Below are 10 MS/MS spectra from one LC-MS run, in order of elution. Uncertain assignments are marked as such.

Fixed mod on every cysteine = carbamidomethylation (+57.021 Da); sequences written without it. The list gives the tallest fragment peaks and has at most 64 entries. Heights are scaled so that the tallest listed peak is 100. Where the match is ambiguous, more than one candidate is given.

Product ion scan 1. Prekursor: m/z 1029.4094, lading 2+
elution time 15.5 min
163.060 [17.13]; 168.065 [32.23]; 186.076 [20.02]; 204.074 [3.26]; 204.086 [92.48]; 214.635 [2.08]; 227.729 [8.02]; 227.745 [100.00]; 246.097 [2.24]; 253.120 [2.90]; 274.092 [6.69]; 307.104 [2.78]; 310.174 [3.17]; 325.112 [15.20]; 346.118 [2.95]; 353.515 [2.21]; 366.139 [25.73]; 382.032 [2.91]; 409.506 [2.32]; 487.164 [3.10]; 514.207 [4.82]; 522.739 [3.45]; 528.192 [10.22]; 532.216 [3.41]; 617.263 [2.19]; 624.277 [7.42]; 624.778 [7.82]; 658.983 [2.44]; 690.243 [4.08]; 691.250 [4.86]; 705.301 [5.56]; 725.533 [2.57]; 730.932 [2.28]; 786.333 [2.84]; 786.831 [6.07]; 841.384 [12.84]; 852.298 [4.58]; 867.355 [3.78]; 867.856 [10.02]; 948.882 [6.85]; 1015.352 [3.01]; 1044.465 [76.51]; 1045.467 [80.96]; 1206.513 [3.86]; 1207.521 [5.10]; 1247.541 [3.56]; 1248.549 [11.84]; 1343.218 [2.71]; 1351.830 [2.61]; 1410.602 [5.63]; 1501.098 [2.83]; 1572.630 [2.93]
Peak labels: oxonium HexNAc-2H2O = 168.065, oxonium HexNAc-H2O = 186.076, oxonium HexNAc = 204.086, y2 = 310.174, b3 = 346.118, oxonium HexHexNAc = 366.139, b5-18 = 514.207, Y1^2+ = 522.739, oxonium Hex2HexNAc = 528.192, b5 = 532.216, Y2^2+ = 624.277, Y2^2+ isotope = 624.778, Y3^2+ = 705.301, Y4^2+ = 786.333, Y0 = 841.384, Y5^2+ = 867.355, Y1 = 1044.465, Y1 isotope = 1045.467, Y2 = 1247.541
Assignment: AN(HexNAc2Hex5)CSVYK
Match probability: 90%

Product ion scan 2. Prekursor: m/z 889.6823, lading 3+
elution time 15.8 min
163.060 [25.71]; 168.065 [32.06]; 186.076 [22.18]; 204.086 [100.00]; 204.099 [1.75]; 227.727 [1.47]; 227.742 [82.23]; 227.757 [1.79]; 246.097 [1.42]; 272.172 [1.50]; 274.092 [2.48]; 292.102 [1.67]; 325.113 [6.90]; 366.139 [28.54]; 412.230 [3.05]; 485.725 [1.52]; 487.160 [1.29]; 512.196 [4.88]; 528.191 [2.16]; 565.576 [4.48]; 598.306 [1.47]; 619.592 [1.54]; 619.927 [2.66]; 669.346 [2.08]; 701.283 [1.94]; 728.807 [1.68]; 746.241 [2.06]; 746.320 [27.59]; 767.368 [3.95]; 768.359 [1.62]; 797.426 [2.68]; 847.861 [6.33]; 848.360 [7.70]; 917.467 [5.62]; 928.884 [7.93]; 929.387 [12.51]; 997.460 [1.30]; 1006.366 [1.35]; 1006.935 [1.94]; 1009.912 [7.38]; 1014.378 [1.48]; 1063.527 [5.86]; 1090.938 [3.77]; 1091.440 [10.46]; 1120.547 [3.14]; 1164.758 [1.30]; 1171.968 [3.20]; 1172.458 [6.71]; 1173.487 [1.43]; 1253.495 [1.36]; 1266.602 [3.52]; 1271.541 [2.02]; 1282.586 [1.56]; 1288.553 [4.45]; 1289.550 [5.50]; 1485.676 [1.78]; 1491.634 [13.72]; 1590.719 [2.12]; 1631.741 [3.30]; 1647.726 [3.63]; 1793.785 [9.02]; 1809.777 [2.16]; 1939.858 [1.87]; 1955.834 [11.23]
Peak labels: oxonium HexNAc-2H2O = 168.065, oxonium HexNAc-H2O = 186.076, oxonium HexNAc = 204.086, oxonium HexHexNAc = 366.139, y3 = 412.230, oxonium Hex2HexNAc = 528.191, Y2^3+ = 565.576, y4 = 598.306, Y3^3+ = 619.592, Y3^3+ isotope = 619.927, y5 = 669.346, Y1^2+ = 746.320, Y2^2+ = 847.861, Y2^2+ isotope = 848.360, Y3^2+ = 928.884, Y3^2+ isotope = 929.387, Y4^2+ = 1009.912, b9 = 1014.378, Y5^2+ = 1090.938, Y0 = 1288.553, Y0 isotope = 1289.550, Y1 = 1491.634
Assignment: SSNDSEAWHQK, glycosylated (about 1378 Da of glycan, composition uncertain)
Match probability: 90%

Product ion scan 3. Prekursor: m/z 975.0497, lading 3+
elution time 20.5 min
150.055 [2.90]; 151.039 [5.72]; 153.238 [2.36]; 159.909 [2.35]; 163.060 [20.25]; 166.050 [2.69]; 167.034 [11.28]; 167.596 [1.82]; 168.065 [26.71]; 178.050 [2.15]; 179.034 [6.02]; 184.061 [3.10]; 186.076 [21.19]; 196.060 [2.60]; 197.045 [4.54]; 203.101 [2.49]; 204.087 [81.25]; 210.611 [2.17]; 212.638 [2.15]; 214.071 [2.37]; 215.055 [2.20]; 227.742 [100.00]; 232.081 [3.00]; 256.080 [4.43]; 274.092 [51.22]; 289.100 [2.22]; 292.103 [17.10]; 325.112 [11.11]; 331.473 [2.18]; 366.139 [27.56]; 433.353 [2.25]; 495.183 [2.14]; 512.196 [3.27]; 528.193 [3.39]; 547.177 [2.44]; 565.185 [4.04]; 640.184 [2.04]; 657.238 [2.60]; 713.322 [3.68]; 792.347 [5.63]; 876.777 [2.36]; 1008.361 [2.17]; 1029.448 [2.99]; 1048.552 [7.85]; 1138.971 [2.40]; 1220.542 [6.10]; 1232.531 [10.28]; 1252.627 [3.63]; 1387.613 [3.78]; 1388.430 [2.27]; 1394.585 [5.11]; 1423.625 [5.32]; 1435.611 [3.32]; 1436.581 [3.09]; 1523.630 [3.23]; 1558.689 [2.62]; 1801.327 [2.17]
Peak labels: oxonium HexNAc-2H2O = 168.065, oxonium HexNAc-H2O = 186.076, oxonium HexNAc = 204.087, oxonium HexHexNAc = 366.139, y3 = 495.183, oxonium Hex2HexNAc = 528.193, y4-17 = 565.185, y6 = 792.347, Y0 = 1220.542, Y1 = 1423.625
Assignment: NQSVPLSCCR carrying about 1703 Da of N-glycan of unsettled composition
Match probability: 90%

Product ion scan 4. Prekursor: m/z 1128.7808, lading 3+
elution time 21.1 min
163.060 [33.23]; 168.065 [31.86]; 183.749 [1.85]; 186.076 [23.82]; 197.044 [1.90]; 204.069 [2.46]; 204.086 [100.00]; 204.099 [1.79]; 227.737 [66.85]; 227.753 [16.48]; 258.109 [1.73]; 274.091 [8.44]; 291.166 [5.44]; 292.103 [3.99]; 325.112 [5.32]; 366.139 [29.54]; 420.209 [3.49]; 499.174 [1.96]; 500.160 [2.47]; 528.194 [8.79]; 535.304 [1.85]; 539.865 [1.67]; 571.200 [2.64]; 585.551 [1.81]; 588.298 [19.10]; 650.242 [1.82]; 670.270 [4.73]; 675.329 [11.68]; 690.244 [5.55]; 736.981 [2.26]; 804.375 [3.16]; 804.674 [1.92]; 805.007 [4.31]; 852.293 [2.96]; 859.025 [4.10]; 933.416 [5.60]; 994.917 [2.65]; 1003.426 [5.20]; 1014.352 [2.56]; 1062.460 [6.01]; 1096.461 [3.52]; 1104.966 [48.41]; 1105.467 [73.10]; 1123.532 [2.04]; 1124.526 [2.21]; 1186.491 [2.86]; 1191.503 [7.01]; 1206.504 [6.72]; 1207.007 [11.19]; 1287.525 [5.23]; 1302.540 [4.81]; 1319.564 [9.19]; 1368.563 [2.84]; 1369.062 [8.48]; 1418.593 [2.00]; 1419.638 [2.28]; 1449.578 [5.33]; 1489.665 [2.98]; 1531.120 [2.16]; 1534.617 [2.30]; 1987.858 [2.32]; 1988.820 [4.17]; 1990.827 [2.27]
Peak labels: oxonium HexNAc-2H2O = 168.065, oxonium HexNAc-H2O = 186.076, oxonium HexNAc = 204.086, int(QE) = 258.109, y3 = 291.166, oxonium HexHexNAc = 366.139, y4 = 420.209, b5-18 = 499.174, b5-17 = 500.160, oxonium Hex2HexNAc = 528.194, b6-17 = 571.200, y6 = 588.298, b7-17 = 670.270, y7 = 675.329, Y1^3+ = 736.981, y8 = 804.375, Y2^3+ = 804.674, Y2^3+ isotope = 805.007, y9 = 933.416, Y0^2+ = 1003.426, y10 = 1062.460, Y1^2+ = 1104.966, Y1^2+ isotope = 1105.467, y11 = 1191.503, Y2^2+ = 1206.504, Y2^2+ isotope = 1207.007, Y3^2+ = 1287.525, y12-17 = 1302.540, y12 = 1319.564, Y4^2+ = 1368.563, Y4^2+ isotope = 1369.062, Y5^2+ = 1449.578, y14 = 1489.665
Assignment: ENGTDAVQEEEESPAEGSK plus an N-glycan near 1378 Da; its composition is open
Match probability: 90%

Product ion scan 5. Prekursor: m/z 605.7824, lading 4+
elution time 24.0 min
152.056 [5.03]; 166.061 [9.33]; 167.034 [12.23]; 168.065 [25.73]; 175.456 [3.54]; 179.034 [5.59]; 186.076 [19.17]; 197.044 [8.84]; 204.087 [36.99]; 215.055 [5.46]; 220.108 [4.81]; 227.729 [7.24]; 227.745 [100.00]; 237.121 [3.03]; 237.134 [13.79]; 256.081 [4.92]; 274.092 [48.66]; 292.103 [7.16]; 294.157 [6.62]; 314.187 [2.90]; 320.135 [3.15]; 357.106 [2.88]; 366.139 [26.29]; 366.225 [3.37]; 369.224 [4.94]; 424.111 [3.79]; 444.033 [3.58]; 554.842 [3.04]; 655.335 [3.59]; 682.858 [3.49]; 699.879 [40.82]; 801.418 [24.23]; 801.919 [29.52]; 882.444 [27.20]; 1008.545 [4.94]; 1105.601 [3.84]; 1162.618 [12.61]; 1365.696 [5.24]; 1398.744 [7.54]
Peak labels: no ion series assigned
Assignment: no confident match

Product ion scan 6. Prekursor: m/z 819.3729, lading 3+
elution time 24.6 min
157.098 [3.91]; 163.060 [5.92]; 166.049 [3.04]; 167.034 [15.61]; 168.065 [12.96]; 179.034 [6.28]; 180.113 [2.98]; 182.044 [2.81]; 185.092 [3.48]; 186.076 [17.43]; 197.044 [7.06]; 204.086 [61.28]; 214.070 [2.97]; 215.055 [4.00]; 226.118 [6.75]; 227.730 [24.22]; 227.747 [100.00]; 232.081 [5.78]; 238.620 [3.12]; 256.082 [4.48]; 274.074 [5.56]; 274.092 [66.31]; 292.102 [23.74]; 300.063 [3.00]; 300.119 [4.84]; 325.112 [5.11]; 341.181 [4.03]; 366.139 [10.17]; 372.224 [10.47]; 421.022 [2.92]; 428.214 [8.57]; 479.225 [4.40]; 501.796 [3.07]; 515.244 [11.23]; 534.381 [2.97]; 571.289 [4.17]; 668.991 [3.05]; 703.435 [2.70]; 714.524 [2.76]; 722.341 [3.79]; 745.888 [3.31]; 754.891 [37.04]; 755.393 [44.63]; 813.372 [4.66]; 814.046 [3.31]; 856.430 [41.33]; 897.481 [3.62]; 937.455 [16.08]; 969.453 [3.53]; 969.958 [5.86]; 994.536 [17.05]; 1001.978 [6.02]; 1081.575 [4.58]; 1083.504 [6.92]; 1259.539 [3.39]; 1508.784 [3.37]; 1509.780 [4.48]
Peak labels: a2 = 157.098, oxonium HexNAc-2H2O = 168.065, b2 = 185.092, oxonium HexNAc-H2O = 186.076, oxonium HexNAc = 204.086, int(PQ) = 226.118, oxonium NeuAc-H2O = 274.092, oxonium NeuAc = 292.102, b3 = 300.119, int(PDK) = 341.181, oxonium HexHexNAc = 366.139, y3 = 372.224, b4 = 428.214, b5 = 515.244, Y1^3+ = 571.289, Y0^2+ = 754.891, Y0^2+ isotope = 755.393, Y1^2+ = 856.430, y8 = 897.481, y9 = 994.536, y10 = 1081.575, Y0 = 1508.784, Y0 isotope = 1509.780
Assignment: SPDKSPPPSMLPQK, carrying O-linked sugar of composition HexNAc1Hex1NeuAc2 (+947.323 Da) at an undetermined site
Match probability: 90%

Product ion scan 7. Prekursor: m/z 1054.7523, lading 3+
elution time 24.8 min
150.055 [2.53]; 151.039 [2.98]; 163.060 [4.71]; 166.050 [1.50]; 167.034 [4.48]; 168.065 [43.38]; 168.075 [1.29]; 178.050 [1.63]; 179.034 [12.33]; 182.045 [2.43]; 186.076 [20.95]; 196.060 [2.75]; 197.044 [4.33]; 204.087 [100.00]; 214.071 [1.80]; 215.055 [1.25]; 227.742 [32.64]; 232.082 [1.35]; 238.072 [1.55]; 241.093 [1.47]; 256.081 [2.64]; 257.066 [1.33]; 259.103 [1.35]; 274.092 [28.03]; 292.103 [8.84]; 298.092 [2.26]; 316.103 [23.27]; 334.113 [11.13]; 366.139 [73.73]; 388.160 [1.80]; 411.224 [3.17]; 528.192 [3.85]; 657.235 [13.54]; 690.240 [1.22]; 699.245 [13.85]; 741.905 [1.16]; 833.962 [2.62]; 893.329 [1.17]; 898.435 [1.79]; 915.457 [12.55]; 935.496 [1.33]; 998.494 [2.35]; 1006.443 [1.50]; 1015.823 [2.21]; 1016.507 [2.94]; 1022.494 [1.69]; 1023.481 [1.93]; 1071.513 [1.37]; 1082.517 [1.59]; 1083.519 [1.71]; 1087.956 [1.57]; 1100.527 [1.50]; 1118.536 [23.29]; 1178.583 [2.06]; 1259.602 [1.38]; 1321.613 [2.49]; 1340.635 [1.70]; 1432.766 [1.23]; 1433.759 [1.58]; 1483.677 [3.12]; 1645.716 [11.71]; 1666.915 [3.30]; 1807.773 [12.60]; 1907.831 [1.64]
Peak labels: oxonium HexNAc-2H2O = 168.065, oxonium HexNAc-H2O = 186.076, oxonium HexNAc = 204.087, b3-18 = 241.093, b3 = 259.103, oxonium NeuAc-H2O = 274.092, oxonium NeuAc = 292.103, oxonium HexHexNAc = 366.139, b4-18 = 388.160, y3 = 411.224, oxonium Hex2HexNAc = 528.192, oxonium HexHexNAcNeuAc = 657.235, Y0 = 915.457, Y1 = 1118.536, Y2 = 1321.613, Y3 = 1483.677, Y4 = 1645.716, Y5 = 1807.773
Assignment: N(HexNAc5Hex4NeuAc2)GSFVYTK via the M+1 peak
Match probability: 90%

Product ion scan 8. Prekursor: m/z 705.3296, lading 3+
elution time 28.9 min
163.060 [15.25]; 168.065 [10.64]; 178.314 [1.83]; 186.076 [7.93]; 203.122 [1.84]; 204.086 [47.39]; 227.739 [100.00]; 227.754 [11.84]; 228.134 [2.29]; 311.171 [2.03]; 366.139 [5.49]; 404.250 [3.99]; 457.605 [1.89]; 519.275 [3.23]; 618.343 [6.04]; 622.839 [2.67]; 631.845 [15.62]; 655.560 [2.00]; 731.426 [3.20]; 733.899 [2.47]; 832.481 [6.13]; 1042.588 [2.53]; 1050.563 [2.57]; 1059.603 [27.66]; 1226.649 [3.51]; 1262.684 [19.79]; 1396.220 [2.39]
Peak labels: oxonium HexNAc-2H2O = 168.065, oxonium HexNAc-H2O = 186.076, oxonium HexNAc = 204.086, b2 = 228.134, b3-18 = 311.171, oxonium HexHexNAc = 366.139, y4 = 404.250, y5 = 519.275, y6 = 618.343, Y1^2+ = 631.845, y7 = 731.426, y8 = 832.481, Y0 = 1059.603, Y1 = 1262.684
Assignment: N(HexNAc2Hex4)LTIVDSGLK
Match probability: 90%

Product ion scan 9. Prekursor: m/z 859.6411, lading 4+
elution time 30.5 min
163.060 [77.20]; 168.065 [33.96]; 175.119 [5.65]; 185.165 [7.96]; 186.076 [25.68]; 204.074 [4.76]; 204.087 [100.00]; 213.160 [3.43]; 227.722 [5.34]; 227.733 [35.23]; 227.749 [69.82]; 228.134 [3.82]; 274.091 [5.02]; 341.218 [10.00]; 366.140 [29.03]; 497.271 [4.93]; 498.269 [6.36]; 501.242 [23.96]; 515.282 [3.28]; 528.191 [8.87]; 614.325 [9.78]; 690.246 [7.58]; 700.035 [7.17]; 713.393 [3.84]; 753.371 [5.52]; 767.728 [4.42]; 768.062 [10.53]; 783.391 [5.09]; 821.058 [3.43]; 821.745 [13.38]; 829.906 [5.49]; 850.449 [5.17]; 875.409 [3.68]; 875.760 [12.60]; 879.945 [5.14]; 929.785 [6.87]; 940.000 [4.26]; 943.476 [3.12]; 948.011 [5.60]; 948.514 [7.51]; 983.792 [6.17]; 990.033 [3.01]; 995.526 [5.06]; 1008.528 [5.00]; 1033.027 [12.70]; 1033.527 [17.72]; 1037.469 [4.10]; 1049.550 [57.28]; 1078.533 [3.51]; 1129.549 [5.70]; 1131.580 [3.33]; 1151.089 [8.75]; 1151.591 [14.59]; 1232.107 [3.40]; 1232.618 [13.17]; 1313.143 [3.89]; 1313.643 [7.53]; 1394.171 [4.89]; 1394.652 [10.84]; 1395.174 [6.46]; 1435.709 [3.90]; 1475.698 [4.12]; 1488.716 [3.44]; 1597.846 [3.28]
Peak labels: oxonium HexNAc-2H2O = 168.065, y1 = 175.119, a2 = 185.165, oxonium HexNAc-H2O = 186.076, oxonium HexNAc = 204.087, b2 = 213.160, int(VQ) = 228.134, b3 = 341.218, oxonium HexHexNAc = 366.140, y4 = 501.242, oxonium Hex2HexNAc = 528.191, y5 = 614.325, Y1^3+ = 700.035, y6 = 713.393, Y2^3+ = 767.728, Y2^3+ isotope = 768.062, Y3^3+ = 821.745, y7 = 850.449, Y4^3+ = 875.760, Y5^3+ = 929.785, Y0^2+ = 948.011, Y0^2+ isotope = 948.514, y9 = 1008.528, Y1^2+ = 1049.550, Y2^2+ = 1151.089, Y2^2+ isotope = 1151.591, Y3^2+ = 1232.107, Y4^2+ = 1313.143, Y4^2+ isotope = 1313.643, Y5^2+ = 1394.171
Assignment: LVQVGIYN(HexNAc2Hex7)GTHVIPNDR
Match probability: 90%

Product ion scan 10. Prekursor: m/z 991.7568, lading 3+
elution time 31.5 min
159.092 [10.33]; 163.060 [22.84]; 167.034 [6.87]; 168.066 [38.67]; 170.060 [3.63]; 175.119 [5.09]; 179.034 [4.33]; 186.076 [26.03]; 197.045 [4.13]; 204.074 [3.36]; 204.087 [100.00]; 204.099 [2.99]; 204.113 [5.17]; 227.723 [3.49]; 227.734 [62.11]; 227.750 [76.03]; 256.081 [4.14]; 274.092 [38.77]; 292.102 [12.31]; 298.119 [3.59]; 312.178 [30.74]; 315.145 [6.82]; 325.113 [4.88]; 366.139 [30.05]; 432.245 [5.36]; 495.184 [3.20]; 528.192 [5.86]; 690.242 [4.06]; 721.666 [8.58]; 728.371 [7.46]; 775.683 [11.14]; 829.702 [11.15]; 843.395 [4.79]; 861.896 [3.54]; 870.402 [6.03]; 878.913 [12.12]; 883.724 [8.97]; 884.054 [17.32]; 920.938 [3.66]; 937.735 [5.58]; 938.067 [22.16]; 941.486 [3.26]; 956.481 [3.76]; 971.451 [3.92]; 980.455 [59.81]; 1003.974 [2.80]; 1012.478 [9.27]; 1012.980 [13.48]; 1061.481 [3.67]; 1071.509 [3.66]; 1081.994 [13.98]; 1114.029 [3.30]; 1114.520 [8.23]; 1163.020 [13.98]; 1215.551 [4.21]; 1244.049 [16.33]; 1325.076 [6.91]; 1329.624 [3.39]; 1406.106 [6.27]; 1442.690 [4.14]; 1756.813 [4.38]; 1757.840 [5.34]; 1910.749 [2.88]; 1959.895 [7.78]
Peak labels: Imm-W = 159.092, oxonium HexNAc-2H2O = 168.066, y1 = 175.119, oxonium HexNAc-H2O = 186.076, oxonium HexNAc = 204.087, b2-17 = 298.119, y2 = 312.178, b2 = 315.145, oxonium HexHexNAc = 366.139, oxonium Hex2HexNAc = 528.192, Y2^3+ = 721.666, y6 = 728.371, Y3^3+ = 775.683, Y4^3+ = 829.702, y7 = 843.395, Y0^2+ = 878.913, Y5^3+ = 883.724, Y5^3+ isotope = 884.054, y8 = 956.481, Y1^2+ = 980.455, y9 = 1071.509, Y2^2+ = 1081.994, Y3^2+ = 1163.020, y11 = 1215.551, Y4^2+ = 1244.049, Y5^2+ = 1325.076, y13 = 1442.690, Y0 = 1756.813, Y1 = 1959.895
Assignment: WQLNGSDIDTSLDHR, glycosylated (about 1216 Da of glycan, composition uncertain)
Match probability: 90%

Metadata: Enzymatic digestion was performed using trypsin. The method of fragmentation was HCD.